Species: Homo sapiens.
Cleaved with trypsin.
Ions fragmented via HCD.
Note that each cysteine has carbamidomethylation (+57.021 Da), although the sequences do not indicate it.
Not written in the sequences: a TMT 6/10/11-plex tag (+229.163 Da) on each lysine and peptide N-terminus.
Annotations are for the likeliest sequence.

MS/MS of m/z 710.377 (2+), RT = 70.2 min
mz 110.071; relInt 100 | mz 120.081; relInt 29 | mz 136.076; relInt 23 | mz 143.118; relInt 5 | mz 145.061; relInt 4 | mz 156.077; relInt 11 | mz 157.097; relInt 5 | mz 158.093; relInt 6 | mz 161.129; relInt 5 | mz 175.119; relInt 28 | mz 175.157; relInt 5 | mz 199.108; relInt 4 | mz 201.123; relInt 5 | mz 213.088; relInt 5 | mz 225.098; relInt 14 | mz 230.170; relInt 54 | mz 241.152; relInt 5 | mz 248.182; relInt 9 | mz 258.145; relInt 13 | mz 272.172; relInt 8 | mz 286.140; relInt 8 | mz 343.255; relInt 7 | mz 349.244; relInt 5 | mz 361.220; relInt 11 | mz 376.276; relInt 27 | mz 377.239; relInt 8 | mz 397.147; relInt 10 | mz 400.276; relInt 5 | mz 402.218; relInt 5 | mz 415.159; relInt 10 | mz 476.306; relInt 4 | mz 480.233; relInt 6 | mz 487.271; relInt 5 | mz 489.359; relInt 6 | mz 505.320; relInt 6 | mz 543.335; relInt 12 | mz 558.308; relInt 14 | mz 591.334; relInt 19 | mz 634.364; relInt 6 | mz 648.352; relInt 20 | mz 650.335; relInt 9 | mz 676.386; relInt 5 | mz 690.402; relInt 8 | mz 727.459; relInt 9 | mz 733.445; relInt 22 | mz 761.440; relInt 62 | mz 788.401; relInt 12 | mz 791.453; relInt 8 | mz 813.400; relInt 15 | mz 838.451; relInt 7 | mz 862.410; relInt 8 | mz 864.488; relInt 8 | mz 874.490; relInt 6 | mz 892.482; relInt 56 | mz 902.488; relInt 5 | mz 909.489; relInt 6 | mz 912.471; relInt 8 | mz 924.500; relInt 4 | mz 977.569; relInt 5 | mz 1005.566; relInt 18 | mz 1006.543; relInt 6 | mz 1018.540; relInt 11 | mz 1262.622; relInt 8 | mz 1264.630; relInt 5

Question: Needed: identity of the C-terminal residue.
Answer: R, arginine.

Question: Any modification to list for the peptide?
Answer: None to report.

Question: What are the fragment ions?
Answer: 175.119 (y1), 1018.540 (y8), 402.218 (b2), 650.335 (b4), 813.400 (b5), 912.471 (b6), 158.093 (y1-NH3), 120.081 (imm(F)), 136.076 (imm(Y)), 230.170 (tag ion)

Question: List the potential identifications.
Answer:
#1 GDTFYVVSFR	near certain, 99%

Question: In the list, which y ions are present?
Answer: y1 and y8.

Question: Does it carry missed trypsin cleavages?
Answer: No missed sites.